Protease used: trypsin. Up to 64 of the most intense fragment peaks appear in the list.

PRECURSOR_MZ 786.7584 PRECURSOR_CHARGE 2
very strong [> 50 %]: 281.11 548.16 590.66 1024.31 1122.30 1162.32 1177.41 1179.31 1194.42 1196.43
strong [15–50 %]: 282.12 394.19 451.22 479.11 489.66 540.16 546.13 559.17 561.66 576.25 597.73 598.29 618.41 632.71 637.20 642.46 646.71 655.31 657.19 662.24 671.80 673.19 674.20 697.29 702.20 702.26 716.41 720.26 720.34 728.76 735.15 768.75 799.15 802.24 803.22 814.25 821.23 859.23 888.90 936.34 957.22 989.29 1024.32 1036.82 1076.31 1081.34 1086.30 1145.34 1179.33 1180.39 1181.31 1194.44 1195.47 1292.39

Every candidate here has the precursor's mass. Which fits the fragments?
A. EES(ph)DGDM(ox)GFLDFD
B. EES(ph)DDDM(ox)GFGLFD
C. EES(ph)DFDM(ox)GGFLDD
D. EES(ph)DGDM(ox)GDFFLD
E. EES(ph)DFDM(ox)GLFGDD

B: EES(ph)DDDM(ox)GFGLFD. Looking at matched b and y ions, we get 2 for A, 8 for B, 1 for C, 2 for D and 1 for E.

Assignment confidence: high
Marked peaks: 281.11: y2, 1194.42: b11-H3PO4, 1122.30: b9, 1179.31: b10, 598.29: y5, 1081.34: b10-H3PO4, 1292.39: b11, 655.31: y6, 957.22: b8-H2O, 394.19: y3, 451.22: y4, 1024.32: b9-H3PO4, 673.19: b6-H3PO4